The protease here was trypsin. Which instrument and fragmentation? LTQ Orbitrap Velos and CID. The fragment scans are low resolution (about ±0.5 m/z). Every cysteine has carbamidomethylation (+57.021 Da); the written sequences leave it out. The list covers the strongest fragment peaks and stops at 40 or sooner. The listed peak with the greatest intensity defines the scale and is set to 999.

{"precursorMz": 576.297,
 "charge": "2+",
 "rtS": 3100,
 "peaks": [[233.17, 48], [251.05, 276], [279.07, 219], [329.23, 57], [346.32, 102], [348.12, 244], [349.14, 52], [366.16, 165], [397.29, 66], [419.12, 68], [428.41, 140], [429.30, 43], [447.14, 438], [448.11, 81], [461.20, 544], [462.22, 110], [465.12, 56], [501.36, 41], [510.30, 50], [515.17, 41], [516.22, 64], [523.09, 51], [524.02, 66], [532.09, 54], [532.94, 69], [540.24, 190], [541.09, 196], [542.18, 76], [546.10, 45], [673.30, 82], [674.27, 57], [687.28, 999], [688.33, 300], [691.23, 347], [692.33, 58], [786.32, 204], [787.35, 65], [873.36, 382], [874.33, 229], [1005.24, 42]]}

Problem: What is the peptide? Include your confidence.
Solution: DYSVLLDQAK (prob. 0.99)

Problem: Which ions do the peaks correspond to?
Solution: 687.28 y6, 461.20 y4, 447.14 b4-H2O, 873.36 y8, 691.23 b6, 688.33 y6 M+1, 251.05 a2, 348.12 b3-H2O, 874.33 y8 M+1, 279.07 b2, 786.32 y7, 366.16 b3, 428.41 y8-H2O 2+, 462.22 y4 M+1, 346.32 y3, 673.30 b6-H2O, 448.11 b4-H2O M+1, 787.35 y7 M+1, 692.33 b6 M+1, 329.23 y3-NH3, 465.12 b4, 1005.24 b9

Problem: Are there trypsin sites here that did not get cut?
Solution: The peptide contains none.